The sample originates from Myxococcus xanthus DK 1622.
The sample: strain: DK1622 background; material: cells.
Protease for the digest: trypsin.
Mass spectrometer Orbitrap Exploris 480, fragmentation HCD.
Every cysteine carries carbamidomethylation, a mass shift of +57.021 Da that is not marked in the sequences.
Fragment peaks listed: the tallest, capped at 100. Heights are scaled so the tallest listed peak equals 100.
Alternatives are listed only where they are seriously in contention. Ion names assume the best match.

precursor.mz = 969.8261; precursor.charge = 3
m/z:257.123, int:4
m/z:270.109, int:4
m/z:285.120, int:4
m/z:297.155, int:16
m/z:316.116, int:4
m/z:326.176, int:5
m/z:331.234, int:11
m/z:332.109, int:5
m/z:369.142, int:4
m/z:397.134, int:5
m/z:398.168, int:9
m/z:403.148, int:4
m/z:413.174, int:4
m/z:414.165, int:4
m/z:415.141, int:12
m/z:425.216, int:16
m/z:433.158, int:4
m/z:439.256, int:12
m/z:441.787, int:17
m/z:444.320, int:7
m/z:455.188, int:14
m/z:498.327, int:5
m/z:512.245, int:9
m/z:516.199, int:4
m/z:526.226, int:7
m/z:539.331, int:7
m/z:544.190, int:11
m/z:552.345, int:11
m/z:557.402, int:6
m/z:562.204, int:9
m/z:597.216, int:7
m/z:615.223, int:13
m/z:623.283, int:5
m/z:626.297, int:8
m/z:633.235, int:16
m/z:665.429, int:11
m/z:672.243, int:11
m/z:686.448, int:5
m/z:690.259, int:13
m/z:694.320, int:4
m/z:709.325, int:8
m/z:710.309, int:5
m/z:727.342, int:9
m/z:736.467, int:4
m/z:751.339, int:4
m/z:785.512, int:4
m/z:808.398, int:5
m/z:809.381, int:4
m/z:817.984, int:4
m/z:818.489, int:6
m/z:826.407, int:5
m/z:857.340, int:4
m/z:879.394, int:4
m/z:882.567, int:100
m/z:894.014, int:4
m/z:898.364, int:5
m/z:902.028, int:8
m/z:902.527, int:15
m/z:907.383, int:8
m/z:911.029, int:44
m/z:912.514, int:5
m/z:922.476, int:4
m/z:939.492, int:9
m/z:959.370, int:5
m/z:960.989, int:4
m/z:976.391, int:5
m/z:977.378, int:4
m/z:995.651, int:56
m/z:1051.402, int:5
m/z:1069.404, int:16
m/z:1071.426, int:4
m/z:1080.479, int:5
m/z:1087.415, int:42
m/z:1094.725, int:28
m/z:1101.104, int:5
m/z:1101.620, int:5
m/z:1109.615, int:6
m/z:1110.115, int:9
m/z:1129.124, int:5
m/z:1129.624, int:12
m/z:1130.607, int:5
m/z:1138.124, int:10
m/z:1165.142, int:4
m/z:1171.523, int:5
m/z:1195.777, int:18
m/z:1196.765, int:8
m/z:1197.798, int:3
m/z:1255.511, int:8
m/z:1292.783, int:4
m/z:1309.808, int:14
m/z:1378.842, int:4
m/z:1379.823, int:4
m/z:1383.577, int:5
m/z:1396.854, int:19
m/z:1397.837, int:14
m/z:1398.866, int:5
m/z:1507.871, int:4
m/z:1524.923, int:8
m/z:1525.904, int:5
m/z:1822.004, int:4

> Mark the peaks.
331.234 y3 +IAK
444.320 y4 +I
557.402 y5 +L
686.448 y6 +E
785.512 y7 +V
882.567 y8 +P
441.787 y8++
995.651 y9 +I
498.327 y9++
1094.725 y10 +V
1195.777 y11 +T
1309.808 y12 +N
1396.854 y13 +S
1524.923 y14 +Q
911.029 y17++ +PAQ
1109.615 y21++
1138.124 y22++ +G
433.158 b4
562.204 b5 +E
633.235 b6 +A
690.259 b7 +G
959.370 b10 +PDG
1087.415 b11 +Q
1255.511 b13 +PA
1383.577 b14 +Q
1292.783 y12-NH3
1378.842 y13-H2O
1379.823 y13-NH3
1507.871 y14-NH3
817.984 y15-H2O++
902.028 y17-H2O++
902.527 y17-NH3++
1101.104 y21-NH3++
1129.124 y22-H2O++
1129.624 y22-NH3++
1165.142 y23-NH3++
415.141 b4-H2O
544.190 b5-H2O
615.223 b6-H2O
672.243 b7-H2O
1069.404 b11-H2O
257.123 int(QQ)
270.109 int(GPD)
297.155 int(QPA)
316.116 int(DEA)
332.109 int(SDE)
398.168 int(PDGQ)
403.148 int(SDEA)
425.216 int(QPAQ)
439.256 int(IPVE)
512.245 int(PAQQS)
552.345 int(PVELI)
665.429 int(PVELII)
818.489 y15-H2O++ M+1
1110.115 y21++ M+1

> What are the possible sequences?
ETSDEAGPDGQPAQQSNTVIPVELIIAK - almost certain, 99%

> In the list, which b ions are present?
b4, b5, b6, b7, b10, b11, b13 and b14.

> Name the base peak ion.
m/z 882.567 = y8; the last 8 residues (PVELIIAK), charge 1+.

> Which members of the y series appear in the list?
y3, y4, y5, y6, y7, y8, y9, y10, y11, y12, y13, y14, y17, y21 and y22.

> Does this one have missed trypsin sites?
None.